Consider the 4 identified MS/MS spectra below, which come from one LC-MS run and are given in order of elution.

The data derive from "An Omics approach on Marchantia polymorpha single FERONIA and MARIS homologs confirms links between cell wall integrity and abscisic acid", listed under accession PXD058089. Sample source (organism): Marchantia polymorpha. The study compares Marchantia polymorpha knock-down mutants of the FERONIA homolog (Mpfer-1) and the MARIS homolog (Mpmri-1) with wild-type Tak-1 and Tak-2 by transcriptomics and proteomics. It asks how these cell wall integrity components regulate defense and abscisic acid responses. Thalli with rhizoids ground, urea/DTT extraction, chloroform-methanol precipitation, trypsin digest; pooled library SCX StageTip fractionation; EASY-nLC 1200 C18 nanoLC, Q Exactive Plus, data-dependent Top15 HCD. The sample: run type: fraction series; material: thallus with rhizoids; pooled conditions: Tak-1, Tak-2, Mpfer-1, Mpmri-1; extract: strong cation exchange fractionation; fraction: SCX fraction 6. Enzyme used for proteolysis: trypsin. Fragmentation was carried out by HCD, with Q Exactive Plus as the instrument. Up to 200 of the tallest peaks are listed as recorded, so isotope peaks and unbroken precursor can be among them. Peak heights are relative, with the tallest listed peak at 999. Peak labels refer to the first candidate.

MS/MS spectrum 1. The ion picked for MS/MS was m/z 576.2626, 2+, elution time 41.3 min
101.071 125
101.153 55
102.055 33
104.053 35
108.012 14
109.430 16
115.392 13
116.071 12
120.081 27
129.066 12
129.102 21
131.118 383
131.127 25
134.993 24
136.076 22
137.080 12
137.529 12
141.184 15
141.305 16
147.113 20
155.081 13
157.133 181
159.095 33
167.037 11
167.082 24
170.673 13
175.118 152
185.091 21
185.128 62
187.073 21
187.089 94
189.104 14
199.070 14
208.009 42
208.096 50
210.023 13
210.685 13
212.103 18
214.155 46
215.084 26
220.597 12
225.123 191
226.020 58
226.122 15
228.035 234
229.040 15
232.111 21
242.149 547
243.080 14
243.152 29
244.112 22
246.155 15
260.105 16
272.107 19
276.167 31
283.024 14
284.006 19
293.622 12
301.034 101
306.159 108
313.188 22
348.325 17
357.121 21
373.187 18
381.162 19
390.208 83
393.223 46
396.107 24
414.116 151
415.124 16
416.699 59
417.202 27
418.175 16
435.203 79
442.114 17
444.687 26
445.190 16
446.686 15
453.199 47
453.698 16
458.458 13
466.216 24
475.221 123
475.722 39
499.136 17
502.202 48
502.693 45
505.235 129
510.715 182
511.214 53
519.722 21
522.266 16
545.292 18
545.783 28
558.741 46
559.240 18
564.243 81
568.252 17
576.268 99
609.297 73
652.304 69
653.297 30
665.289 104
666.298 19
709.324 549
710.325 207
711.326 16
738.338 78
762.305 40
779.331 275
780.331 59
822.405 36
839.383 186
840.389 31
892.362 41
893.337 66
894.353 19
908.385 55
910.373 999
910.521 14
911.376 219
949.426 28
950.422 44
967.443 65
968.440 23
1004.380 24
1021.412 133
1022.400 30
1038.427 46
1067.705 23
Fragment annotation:
175.118,y1 +R
306.159,y2 +M
435.203,y3 +E
564.243,y4 +E
665.289,y5 +T
779.331,y6 +N
910.373,y7 +M
1038.427,y8 +Q
519.722,y8^2
242.149,b2 +LQ
373.187,b3 +M
418.175,y3-NH3
762.305,y6-NH3
381.162,y6-H2O^2
892.362,y7-H2O
446.686,y7-H2O^2
1021.412,y8-NH3
510.715,y8-H2O^2
225.123,b2-NH3
214.155,a2
232.111,internal QM-CO
260.105,internal QM
101.071,imm(Q)
102.055,imm(E)
104.053,imm(M)
243.152,b2 13C
511.214,y8-H2O^2 13C
666.298,y5 13C
780.331,y6 13C
911.376,y7 13C
Candidate sequences:
1. LQMNTEEMR [near certain]
Calculated monoisotopic mass: 1150.5111 Da | Intensity explained: 43%

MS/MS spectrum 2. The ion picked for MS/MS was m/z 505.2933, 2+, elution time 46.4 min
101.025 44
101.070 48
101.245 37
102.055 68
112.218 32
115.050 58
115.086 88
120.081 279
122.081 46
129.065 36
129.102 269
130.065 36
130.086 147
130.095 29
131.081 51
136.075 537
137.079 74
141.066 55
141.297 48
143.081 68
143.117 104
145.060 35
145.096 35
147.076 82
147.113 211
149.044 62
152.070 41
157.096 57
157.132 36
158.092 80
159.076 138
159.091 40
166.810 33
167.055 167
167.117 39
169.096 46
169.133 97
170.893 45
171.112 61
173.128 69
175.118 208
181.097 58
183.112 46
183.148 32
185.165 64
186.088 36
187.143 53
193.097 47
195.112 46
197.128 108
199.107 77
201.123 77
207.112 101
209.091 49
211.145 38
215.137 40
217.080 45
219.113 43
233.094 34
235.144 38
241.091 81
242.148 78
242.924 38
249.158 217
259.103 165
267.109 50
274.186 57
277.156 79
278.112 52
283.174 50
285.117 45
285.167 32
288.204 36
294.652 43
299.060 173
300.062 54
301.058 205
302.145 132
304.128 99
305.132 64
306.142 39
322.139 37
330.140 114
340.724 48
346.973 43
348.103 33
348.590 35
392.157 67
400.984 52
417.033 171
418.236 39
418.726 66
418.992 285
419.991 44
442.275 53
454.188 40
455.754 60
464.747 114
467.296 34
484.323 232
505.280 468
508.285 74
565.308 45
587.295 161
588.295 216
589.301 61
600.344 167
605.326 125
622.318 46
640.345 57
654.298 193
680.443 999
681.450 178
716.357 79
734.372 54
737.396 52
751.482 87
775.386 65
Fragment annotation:
175.118,y1 +R
288.204,y2 +I
484.323,y4 +PV
680.443,y6 +PV
340.724,y6^2
751.482,y7 +A
145.060,b2 +GS
259.103,b3 +N
330.140,b4 +A
158.092,y1-NH3
467.296,y4-NH3
241.091,b3-H2O
302.145,a4
681.450,y6 13C
Candidate sequences:
1. GSNAPVPVIR [near certain]
Calculated monoisotopic mass: 1008.5716 Da | Intensity explained: 22%

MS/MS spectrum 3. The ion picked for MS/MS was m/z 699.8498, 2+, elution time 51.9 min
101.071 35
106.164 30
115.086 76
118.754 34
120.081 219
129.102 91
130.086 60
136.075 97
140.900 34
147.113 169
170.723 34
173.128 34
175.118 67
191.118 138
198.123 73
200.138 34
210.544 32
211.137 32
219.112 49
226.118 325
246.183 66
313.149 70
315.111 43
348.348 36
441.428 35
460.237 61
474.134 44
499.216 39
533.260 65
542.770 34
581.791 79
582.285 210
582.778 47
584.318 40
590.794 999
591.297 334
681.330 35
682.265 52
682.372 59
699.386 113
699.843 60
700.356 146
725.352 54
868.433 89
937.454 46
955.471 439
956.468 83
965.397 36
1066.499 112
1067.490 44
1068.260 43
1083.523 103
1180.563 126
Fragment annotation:
147.113,y1 +K
246.183,y2 +V
682.372,y6
868.433,y8 +GE
955.471,y9 +S
1083.523,y10 +Q
1180.563,y11 +P
590.794,y11^2
219.112,b2 +FA
129.102,y1-H2O
130.086,y1-NH3
937.454,y9-H2O
1066.499,y10-NH3
533.260,y10-H2O^2
581.791,y11-H2O^2
582.285,y11-NH3^2
191.118,a2
699.843,parent^2
198.123,internal PQ-CO
226.118,internal PQ
313.149,internal PQS
499.216,internal PQSGE
101.071,imm(Q)
120.081,imm(F)
136.075,imm(Y)
591.297,y11^2 13C
956.468,y9 13C
Candidate sequences:
1. FAPQSGESYSVVK [near certain]
Calculated monoisotopic mass: 1397.6827 Da | Intensity explained: 77%

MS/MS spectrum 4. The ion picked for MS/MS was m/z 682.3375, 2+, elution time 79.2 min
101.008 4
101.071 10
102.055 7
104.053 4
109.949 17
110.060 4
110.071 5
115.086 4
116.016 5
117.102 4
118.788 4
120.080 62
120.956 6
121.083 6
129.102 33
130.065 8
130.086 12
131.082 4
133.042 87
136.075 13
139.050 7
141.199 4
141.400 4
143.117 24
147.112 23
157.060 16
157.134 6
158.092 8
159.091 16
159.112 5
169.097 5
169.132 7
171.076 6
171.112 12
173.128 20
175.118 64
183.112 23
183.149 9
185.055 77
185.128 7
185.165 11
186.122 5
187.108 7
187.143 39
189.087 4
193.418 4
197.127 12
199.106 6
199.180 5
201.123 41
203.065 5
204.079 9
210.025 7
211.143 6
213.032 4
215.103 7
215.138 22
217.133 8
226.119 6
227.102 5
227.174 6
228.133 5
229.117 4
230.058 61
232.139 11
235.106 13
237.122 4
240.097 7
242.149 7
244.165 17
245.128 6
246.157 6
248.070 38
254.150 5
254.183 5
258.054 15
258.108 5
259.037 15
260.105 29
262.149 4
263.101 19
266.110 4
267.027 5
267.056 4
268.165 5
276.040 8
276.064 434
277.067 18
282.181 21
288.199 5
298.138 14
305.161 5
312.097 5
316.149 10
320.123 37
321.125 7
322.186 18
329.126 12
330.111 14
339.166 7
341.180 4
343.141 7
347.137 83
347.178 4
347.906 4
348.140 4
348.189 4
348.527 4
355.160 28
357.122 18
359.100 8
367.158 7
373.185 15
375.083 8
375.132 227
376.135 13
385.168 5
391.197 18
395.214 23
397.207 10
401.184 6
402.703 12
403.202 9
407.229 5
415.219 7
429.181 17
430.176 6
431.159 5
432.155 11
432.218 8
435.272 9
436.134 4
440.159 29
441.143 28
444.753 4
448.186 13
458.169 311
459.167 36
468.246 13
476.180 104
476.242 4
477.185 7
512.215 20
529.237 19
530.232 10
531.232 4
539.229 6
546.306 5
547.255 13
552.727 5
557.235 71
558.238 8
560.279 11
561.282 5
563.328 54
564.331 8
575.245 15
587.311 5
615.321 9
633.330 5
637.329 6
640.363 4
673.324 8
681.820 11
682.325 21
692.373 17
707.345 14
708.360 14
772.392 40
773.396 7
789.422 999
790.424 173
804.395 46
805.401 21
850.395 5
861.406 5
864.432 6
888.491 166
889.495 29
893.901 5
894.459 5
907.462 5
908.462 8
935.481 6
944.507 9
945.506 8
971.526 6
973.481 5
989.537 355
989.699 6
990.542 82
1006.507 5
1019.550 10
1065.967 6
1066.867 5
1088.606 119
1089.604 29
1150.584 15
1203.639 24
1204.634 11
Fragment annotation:
175.118,y1 +R
322.186,y2 +F
435.272,y3 +L
563.328,y4 +Q
692.373,y5 +E
789.422,y6 +P
395.214,y6^2
888.491,y7 +V
444.753,y7^2
989.537,y8 +T
1088.606,y9 +V
1203.639,y10 +D
276.064,b2 +C[+57.0215]D
375.132,b3 +V
476.180,b4 +T
575.245,b5 +V
158.092,y1-NH3
305.161,y2-NH3
546.306,y4-NH3
772.392,y6-NH3
971.526,y8-H2O
258.054,b2-H2O
357.122,b3-H2O
458.169,b4-H2O
557.235,b5-H2O
133.042,a1
248.070,a2
347.137,a3
448.186,a4
547.255,a5
673.324,parent-H2O^2
169.132,internal VP-CO
173.128,internal VT-CO
183.112,internal VT-H2O
187.108,internal DV-CO
197.127,internal VP
199.106,internal PE-CO
201.123,internal VT
215.103,internal DV
227.102,internal PE
240.097,internal EQ-H2O
242.149,internal QL
258.108,internal EQ
298.138,internal DVT-H2O
316.149,internal DVT
355.160,internal PEQ
415.219,internal DVTV
468.246,internal PEQL
101.071,imm(Q)
102.055,imm(E)
120.080,imm(F)
121.083,imm(F) 13C
277.067,b2 13C
348.140,a3 13C
376.135,b3 13C
477.185,b4 13C
558.238,b5-H2O 13C
564.331,y4 13C
773.396,y6-NH3 13C
790.424,y6 13C
889.495,y7 13C
990.542,y8 13C
1089.604,y9 13C
1204.634,y10 13C
Candidate sequences:
1. C[+57.0215]DVTVPEQLFR [near certain]
Calculated monoisotopic mass: 1362.6602 Da | Intensity explained: 73%